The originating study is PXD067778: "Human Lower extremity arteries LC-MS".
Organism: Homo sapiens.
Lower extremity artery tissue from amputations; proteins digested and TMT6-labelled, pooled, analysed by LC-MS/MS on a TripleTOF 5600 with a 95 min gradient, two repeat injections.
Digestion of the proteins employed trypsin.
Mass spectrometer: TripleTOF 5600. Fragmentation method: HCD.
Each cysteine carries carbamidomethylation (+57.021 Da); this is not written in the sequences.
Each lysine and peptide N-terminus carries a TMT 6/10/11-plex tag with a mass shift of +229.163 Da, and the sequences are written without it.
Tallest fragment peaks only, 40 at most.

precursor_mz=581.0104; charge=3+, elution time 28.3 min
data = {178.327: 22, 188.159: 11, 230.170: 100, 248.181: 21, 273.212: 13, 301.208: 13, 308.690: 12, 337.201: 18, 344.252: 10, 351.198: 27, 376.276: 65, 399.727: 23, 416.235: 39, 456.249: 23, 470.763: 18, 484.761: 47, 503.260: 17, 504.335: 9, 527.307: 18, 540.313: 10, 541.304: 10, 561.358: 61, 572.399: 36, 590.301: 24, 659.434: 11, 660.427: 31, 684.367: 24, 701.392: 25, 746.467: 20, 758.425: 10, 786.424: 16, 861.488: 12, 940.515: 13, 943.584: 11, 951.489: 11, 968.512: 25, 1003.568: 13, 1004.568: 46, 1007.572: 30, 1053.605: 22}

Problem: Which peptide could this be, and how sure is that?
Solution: RGNSGPP(+15.99)GIVGQK
Confidence: 90%
Could also be: n/a

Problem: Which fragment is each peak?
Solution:
ion	m/z
intact tag	230.170
b5²⁺	351.198
y1	376.276
b6²⁺	399.727
b7²⁺	456.249
b8²⁺	484.761
y2	504.335
b3-NH3	540.313
b9²⁺	541.304
y3	561.358
y4	660.427
b5-NH3	684.367
b5	701.392
a8	940.515
y7	943.584
b8-NH3	951.489
b8	968.512